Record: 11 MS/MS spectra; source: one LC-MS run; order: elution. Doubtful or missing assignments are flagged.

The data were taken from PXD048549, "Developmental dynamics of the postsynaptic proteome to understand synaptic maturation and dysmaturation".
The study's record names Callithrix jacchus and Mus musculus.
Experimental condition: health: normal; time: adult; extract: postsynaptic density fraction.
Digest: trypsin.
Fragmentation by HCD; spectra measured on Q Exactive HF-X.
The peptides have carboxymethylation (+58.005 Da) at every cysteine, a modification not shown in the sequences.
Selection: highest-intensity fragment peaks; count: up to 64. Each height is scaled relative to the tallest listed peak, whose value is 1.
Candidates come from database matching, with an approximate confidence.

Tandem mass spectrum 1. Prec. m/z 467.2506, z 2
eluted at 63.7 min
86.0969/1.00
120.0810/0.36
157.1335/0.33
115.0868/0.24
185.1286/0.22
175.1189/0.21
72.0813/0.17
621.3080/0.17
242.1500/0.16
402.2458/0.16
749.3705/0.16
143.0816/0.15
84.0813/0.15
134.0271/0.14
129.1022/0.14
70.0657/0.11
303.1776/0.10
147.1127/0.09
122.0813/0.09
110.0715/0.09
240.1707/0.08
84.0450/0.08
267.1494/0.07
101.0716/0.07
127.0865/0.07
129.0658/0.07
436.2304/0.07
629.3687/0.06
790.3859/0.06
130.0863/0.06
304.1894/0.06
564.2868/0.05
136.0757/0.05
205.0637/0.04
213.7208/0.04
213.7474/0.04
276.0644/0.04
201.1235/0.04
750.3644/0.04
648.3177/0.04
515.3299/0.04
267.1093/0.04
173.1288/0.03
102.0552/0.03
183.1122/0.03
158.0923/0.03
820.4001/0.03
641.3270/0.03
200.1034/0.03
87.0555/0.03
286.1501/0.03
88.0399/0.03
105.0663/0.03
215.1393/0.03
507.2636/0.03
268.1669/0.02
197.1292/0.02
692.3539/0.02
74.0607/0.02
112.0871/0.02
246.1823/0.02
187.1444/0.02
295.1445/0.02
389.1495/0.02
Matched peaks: 175.1189 (y1 +R); 436.2304 (y4 +GGF); 507.2636 (y5 +A); 564.2868 (y6 +G); 621.3080 (y7 +G); 692.3539 (y8 +A); 749.3705 (y9 +G); 820.4001 (y10 +A); 185.1286 (b2 +LA); 242.1500 (b3 +G); 158.0923 (y1-NH3); 157.1335 (a2); 101.0716 (internal-AG-CO); 129.0658 (internal-AG); 200.1034 (internal-AGA); 86.0969 (imm(L/I)); 112.0871 (imm(R-NH3)); 120.0810 (imm(F))
Top hit: LAGAGGAGGFR (99%)
Matched intensity: 50% | Bond coverage: 8 of 10 | From protein: Internexin neuronal intermediate filament protein alpha (INA, F6QYT4) | Protein positions: 89-99 | Protein's organism: Callithrix jacchus | Order taken from the database: G8-F10

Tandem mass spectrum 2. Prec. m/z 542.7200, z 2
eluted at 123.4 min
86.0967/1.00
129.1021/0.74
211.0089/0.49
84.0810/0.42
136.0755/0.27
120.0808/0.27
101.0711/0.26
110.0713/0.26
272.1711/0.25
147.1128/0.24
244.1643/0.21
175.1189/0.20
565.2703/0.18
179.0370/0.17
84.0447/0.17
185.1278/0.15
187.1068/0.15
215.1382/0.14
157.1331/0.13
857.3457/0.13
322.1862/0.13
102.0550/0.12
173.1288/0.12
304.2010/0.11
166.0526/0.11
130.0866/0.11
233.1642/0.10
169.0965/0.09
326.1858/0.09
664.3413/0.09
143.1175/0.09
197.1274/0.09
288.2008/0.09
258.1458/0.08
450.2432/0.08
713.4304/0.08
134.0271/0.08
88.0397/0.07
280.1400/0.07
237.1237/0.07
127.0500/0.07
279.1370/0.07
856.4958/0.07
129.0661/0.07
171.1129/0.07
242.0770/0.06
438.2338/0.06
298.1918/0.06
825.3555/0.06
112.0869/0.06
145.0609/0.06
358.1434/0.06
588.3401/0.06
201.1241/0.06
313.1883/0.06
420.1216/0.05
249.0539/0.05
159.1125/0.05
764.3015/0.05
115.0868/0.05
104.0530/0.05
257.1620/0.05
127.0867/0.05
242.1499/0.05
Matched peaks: 175.1189 (y1 +R); 322.1862 (y2 +F); 450.2432 (y3 +Q); 565.2703 (y4 +D); 664.3413 (y5 +V); 825.3555 (y6 +C); 145.0609 (b2 +GS); 127.0500 (b2-H2O); 242.0770 (b3-H2O); 84.0447 (imm(Q-NH3)); 88.0397 (imm(D)); 101.0711 (imm(Q)); 112.0869 (imm(R-NH3)); 120.0808 (imm(F))
Top hit: GSDCVDQFR (90%)
Matched intensity: 19% | Bond coverage: 7 of 8 | From protein: Mitochondrial intermembrane space import and assembly protein 40 (CHCHD4, U3EA41) | Protein positions: 84-92 | Protein's organism: Callithrix jacchus | Order taken from the database: G1-S2

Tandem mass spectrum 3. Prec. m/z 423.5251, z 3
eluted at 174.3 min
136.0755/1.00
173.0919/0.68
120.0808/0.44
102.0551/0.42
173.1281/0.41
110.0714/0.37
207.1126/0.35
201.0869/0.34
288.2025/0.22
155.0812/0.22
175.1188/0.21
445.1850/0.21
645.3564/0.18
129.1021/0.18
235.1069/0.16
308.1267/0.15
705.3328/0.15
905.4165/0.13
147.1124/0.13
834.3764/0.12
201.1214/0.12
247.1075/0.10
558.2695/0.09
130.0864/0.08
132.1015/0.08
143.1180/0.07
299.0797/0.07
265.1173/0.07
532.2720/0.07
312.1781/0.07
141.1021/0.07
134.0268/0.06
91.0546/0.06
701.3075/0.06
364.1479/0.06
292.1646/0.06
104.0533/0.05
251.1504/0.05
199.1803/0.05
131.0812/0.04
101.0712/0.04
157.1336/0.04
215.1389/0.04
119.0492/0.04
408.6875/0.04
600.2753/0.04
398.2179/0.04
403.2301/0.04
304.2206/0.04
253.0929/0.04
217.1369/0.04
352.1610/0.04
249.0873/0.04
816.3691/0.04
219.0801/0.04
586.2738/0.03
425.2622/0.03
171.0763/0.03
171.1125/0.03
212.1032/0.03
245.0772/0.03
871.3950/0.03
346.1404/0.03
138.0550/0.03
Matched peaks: 147.1124 (y1 +K); 308.1267 (y2 +C); 445.1850 (y3 +H); 558.2695 (y4 +L); 705.3328 (y5 +F); 834.3764 (y6 +E); 905.4165 (y7 +A); 201.0869 (b2 +AE); 364.1479 (b3 +Y); 129.1021 (y1-H2O); 130.0864 (y1-NH3); 816.3691 (y6-H2O); 408.6875 (y6-H2O++); 346.1404 (b3-H2O); 173.0919 (a2); 207.1126 (internal-YA-CO); 235.1069 (internal-YA); 251.1504 (internal-LH); 299.0797 (internal-HC); 398.2179 (internal-FLH); 102.0551 (imm(E)); 110.0714 (imm(H)); 120.0808 (imm(F)); 136.0755 (imm(Y))
Top hit: AEYAEFLHCK (99%)
Matched intensity: 64% | Bond coverage: 8 of 9 | Order taken from the database: A1-E2

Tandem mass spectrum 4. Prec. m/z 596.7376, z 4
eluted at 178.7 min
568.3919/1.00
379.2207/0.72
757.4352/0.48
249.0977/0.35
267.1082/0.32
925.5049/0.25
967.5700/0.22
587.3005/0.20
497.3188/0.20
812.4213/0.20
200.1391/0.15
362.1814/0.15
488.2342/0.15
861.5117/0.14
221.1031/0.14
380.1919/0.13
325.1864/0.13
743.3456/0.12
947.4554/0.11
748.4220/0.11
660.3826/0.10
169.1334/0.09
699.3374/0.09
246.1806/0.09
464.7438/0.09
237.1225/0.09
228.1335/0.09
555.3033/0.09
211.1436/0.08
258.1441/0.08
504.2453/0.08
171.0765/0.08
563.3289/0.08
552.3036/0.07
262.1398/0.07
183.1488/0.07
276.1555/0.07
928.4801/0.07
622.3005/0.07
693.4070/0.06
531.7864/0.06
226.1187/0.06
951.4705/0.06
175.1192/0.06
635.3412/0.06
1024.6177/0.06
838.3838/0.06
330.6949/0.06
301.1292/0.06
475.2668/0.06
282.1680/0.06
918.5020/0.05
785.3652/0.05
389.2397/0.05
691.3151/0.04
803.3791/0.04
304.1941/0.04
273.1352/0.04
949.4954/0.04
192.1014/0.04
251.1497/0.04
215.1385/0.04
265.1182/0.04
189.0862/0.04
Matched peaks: 262.1398 (y2 +DK); 488.2342 (y4 +PE); 301.1292 (b2 +HY); 699.3374 (y11-H2O++); 273.1352 (a2)
Top hit: HYCGKCCLTYCFNKPEDK (60%)
Probably co-isolated: EHLLM[Oxidation]YLEK (2+), giving 267.1082 (b2); 276.1555 (y2); 380.1919 (b3); 389.2397 (y3); 552.3036 (y4); 803.3791 (b6); 812.4213 (y6); 925.5049 (y7)

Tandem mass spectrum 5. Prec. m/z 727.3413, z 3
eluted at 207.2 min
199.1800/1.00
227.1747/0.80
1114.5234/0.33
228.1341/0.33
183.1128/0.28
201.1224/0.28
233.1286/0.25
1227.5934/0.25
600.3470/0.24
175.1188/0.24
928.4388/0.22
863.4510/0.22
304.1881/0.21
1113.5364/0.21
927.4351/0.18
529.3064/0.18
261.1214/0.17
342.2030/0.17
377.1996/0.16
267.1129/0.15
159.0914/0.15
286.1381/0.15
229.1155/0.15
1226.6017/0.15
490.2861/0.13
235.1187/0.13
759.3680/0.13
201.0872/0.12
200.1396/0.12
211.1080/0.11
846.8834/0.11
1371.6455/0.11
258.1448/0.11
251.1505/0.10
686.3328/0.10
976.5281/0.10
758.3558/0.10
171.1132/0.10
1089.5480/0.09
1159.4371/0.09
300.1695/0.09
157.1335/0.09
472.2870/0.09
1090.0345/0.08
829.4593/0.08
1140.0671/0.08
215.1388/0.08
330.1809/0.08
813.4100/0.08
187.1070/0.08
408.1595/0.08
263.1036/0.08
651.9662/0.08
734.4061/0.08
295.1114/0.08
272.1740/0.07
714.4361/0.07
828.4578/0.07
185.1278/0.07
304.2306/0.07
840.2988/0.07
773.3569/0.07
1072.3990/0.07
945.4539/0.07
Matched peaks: 377.1996 (y3 +TEK); 490.2861 (y4 +L); 734.4061 (y6 +MI); 863.4510 (y7 +E); 976.5281 (y8 +I); 1371.6455 (y11 +PCH); 686.3328 (y11++); 773.3569 (y13++ +SS); 846.8834 (y14++ +M[Oxidation]); 228.1341 (b2 +IN); 258.1448 (y2-H2O); 211.1080 (b2-NH3); 200.1396 (a2)
Top hit: INPYM[Oxidation]SSPCHIEMILTEK (99%)
Matched intensity: 17% | Bond coverage: 9 of 17 | Order taken from the database: I1-N2, P3-Y4, P8-H10, M13-I14, T16-K18

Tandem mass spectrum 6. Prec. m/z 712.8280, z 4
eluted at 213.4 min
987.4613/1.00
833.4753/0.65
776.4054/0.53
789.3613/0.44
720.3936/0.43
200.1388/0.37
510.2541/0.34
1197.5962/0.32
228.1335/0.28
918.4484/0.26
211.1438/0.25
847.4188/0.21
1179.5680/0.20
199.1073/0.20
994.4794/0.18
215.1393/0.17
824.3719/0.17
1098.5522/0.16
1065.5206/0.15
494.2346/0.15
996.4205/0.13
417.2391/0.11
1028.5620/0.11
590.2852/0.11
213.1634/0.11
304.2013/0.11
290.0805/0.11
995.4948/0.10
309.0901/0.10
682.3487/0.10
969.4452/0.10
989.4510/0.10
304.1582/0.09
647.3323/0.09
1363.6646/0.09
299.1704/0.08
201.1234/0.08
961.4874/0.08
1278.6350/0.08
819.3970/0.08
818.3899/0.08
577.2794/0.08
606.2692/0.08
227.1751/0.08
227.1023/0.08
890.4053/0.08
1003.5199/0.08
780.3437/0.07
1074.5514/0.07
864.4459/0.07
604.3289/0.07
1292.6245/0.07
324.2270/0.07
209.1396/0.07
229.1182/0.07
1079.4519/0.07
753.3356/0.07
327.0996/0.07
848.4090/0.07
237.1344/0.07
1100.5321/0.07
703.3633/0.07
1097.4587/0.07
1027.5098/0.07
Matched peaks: 604.3289 (y5); 847.4188 (y7 +NE); 918.4484 (y8 +A); 1065.5206 (y9 +F); 1179.5680 (y10 +N); 590.2852 (y10++); 1292.6245 (y11 +L); 1363.6646 (y12 +A); 682.3487 (y12++); 606.2692 (b5); 753.3356 (b6 +F); 824.3719 (b7 +A); 996.4205 (b9 +GD); 1097.4587 (b10 +T); 1079.4519 (b10-H2O)
Top hit: GYFHTFAGDTCQVALNFANEEEAKK (99%)
Matched intensity: 18% | Bond coverage: 12 of 24 | Order taken from the database: G1-T5, G8-D9, C11-V13, N19-E20, E21-K25

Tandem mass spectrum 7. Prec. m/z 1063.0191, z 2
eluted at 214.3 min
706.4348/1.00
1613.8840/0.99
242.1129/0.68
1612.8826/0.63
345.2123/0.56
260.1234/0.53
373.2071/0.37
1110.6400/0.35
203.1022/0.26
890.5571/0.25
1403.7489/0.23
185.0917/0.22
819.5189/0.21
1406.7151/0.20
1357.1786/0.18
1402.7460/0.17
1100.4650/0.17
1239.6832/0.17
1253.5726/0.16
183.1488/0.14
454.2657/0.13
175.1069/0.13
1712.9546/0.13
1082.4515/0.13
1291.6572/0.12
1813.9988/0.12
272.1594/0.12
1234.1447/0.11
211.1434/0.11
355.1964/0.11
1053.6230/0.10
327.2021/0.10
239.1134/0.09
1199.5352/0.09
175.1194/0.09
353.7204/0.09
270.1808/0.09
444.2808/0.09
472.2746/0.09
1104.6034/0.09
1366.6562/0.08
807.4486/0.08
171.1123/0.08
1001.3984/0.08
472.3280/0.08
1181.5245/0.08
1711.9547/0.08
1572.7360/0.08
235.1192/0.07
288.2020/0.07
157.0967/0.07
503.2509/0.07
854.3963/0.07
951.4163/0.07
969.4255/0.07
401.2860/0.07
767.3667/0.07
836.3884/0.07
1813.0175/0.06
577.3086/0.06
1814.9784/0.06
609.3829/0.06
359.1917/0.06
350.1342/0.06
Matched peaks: 175.1194 (y1 +R); 767.3667 (y7); 1253.5726 (y13); 1366.6562 (y14 +I); 171.1123 (b2 +GI); 272.1594 (b3 +T)
Top hit: GITNLCVIGGDGSLTGADTFR (85%)
Matched intensity: 5% | Bond coverage: 6 of 20 | Order taken from the database: G1-I2, N4-V7, G9-L14, T15-F20
Probably co-isolated: TTGIVMDSGDGVTHTVPIYEGYALPHAILR (3+), giving 203.1022 (b2); 260.1234 (b3); 288.2020 (y2); 373.2071 (b4); 401.2860 (y3); 472.2746 (b5); 609.3829 (y5); 706.4348 (y6); 819.5189 (y7); 890.5571 (y8); 1053.6230 (y9); 1110.6400 (y10); 1239.6832 (y11); 1402.7460 (y12); 1612.8826 (y14); 1711.9547 (y15)

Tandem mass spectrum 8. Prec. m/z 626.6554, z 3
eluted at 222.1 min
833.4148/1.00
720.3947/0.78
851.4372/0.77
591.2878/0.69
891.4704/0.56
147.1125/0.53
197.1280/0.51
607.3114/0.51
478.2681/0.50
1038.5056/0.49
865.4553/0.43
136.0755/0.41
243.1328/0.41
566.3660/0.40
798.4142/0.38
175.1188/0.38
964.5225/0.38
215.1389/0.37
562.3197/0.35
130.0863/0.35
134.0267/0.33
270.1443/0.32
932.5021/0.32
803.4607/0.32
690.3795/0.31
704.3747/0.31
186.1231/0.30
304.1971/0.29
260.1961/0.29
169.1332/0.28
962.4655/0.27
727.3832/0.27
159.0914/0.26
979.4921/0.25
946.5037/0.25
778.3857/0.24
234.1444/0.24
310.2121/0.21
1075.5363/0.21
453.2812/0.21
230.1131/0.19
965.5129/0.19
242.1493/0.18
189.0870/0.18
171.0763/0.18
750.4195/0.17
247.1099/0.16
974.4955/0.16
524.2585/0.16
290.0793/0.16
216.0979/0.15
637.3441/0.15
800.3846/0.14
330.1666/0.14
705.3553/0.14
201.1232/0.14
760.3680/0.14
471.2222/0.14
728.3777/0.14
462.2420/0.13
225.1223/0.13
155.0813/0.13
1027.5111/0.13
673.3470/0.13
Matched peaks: 147.1125 (y1 +K); 260.1961 (y2 +I); 478.2681 (y4 +SM); 607.3114 (y5 +E); 720.3947 (y6 +L); 851.4372 (y7 +M); 979.4921 (y8 +Q); 453.2812 (b5); 566.3660 (b6 +I); 727.3832 (b7 +C); 798.4142 (b8 +A); 130.0863 (y1-NH3); 962.4655 (y8-NH3); 310.2121 (internal-PVI); 330.1666 (internal-LES)
Top hit: AGKPVICATQMLESMIK (99%)
Matched intensity: 30% | Bond coverage: 11 of 16 | Order taken from the database: A1-V5, S14-M15
Probably co-isolated: TSVVDLLYWR (2+), giving 175.1188 (y1); 189.0870 (b2); 524.2585 (y3); 637.3441 (y4); 865.4553 (y6); 964.5225 (y7)

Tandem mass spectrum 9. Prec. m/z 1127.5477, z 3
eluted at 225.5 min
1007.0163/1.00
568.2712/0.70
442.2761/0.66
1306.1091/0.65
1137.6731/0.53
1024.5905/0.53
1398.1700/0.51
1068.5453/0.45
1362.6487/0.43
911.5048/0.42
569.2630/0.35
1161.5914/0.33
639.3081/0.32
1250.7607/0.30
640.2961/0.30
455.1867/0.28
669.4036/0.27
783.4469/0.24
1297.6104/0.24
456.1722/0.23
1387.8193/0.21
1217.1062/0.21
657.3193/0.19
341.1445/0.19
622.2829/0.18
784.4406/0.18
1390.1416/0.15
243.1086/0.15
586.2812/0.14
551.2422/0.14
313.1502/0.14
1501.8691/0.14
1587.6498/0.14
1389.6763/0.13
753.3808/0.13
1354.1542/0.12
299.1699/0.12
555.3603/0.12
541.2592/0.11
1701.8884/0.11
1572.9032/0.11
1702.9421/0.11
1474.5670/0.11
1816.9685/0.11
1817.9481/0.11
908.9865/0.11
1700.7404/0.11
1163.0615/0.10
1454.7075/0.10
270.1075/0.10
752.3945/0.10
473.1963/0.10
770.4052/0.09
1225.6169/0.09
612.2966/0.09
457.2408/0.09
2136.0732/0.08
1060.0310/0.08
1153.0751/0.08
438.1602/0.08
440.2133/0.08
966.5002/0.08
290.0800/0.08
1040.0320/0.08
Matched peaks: 442.2761 (y4); 555.3603 (y5 +L); 669.4036 (y6 +N); 783.4469 (y7 +N); 911.5048 (y8 +Q); 1024.5905 (y9 +L); 1137.6731 (y10 +L); 1250.7607 (y11 +L); 1387.8193 (y12 +H); 1501.8691 (y13 +N); 1572.9032 (y14 +A); 1816.9685 (y16 +DE); 908.9865 (y16++); 966.5002 (y17++ +D); 1040.0320 (y18++ +F); 2136.0732 (y19 +G); 1068.5453 (y19++); 1161.5914 (y20++ +W); 1225.6169 (y21++ +Q); 1306.1091 (y22++ +C); 1362.6487 (y23++ +I); 1398.1700 (y24++ +A); 1454.7075 (y25++ +L); 473.1963 (b5); 586.2812 (b6 +L); 657.3193 (b7 +A); 770.4052 (b8 +I); 1060.0310 (y19-NH3++); 1153.0751 (y20-NH3++); 1217.1062 (y21-NH3++); 1297.6104 (y22-NH3++); 1354.1542 (y23-NH3++); 1389.6763 (y24-NH3++); 270.1075 (b3-H2O); 341.1445 (b4-H2O); 455.1867 (b5-H2O); 456.1722 (b5-NH3); 568.2712 (b6-H2O); 569.2630 (b6-NH3); 639.3081 (b7-H2O); 640.2961 (b7-NH3); 752.3945 (b8-H2O); 753.3808 (b8-NH3); 243.1086 (internal-QN); 290.0800 (internal-CQ); 299.1699 (internal-ANL)
Top hit: ETGANLAICQWGFDDEANHLLLQNNLPAVR (99%)
Matched intensity: 78% | Bond coverage: 21 of 29 | Order taken from the database: E1-N5, D15-E16, P27-R30

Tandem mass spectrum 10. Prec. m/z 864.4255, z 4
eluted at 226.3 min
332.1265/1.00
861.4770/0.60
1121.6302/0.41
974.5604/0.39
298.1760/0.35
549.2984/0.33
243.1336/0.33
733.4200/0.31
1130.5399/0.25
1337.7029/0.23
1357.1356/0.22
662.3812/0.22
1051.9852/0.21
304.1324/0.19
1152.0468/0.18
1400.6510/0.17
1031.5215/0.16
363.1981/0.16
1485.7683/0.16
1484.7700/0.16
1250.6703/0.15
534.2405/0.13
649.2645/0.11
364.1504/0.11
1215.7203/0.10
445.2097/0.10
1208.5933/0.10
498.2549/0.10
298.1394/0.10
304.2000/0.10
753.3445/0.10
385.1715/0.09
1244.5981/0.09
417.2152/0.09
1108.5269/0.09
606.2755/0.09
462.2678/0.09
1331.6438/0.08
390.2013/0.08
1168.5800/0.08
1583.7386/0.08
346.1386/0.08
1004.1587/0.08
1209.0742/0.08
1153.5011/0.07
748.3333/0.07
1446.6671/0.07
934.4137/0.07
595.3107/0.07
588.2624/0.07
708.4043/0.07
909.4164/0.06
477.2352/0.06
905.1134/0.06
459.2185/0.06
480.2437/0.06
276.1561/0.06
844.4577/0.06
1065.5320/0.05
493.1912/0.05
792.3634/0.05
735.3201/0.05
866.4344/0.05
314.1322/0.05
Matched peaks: 276.1561 (y2 +EK); 534.2405 (y4 +EE); 649.2645 (y5 +D); 748.3333 (y6 +V); 1031.5215 (y9 +GIL); 1168.5800 (y10 +H); 390.2013 (y10+++); 1331.6438 (y11 +Y); 1446.6671 (y12 +D); 1583.7386 (y13 +H); 792.3634 (y13++); 909.4164 (y15++ +AY); 1051.9852 (y18++ +GEV); 1108.5269 (y19++ +L); 1152.0468 (y20++ +S); 1208.5933 (y21++ +L); 1357.1356 (y24++ +PEA); 905.1134 (y24+++); 1400.6510 (y25++ +S); 1004.1587 (y27+++ +PI); 332.1265 (b3 +CGL); 445.2097 (b4 +L); 304.1324 (a3); 417.2152 (a4); 298.1394 (internal-PEA); 298.1760 (internal-PIS); 314.1322 (internal-SPE); 385.1715 (internal-SPEA); 498.2549 (internal-PEALS); 595.3107 (internal-PISPEA)
Top hit: CGLLPISPEALSLGEVAYHDYHGILVDEEEK (99%)
Matched intensity: 45% | Bond coverage: 18 of 30 | From protein: Alpha-adducin (ADD1, U3BT02) | Protein positions: 253-283 | Protein's organism: Callithrix jacchus | Order taken from the database: C1-L3, P5-I6, P8-A10, G14-V16, A17-Y18, G23-L25, E30-K31

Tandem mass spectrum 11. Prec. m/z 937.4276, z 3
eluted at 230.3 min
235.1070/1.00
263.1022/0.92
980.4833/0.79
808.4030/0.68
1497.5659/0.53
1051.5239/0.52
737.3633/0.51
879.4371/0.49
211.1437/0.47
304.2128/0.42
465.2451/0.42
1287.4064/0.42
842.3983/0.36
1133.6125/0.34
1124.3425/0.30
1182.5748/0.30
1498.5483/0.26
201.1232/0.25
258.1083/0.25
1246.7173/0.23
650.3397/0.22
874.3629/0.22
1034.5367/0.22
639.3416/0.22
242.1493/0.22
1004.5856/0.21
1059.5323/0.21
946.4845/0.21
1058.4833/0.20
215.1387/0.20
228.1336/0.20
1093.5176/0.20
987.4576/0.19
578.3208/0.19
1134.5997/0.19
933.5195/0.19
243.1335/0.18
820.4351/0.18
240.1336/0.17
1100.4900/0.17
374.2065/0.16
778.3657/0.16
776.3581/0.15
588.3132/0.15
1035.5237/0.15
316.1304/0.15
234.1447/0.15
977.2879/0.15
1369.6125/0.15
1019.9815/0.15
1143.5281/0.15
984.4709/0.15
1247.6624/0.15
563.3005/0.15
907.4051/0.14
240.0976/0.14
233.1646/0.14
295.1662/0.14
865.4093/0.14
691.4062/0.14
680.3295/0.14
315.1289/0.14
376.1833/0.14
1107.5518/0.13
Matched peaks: 563.3005 (y5); 650.3397 (y6 +S); 737.3633 (y7 +S); 808.4030 (y8 +A); 879.4371 (y9 +A); 980.4833 (y10 +T); 1051.5239 (y11 +A); 1058.4833 (y20++); 865.4093 (b7); 1093.5176 (b9 +LD); 1369.6125 (b11 +FE); 240.1336 (b2-H2O); 258.1083 (b4-NH3++); 776.3581 (b6-H2O); 376.1833 (internal-LDF)
Top hit: EKLCYVALDFENEM[Oxidation]ATAASSSSLEK (90%)
Matched intensity: 28% | Bond coverage: 11 of 24 | Order taken from the database: E1-Y5, V6-A7, L8-D9, F10-E11, N12-M14, S21-K25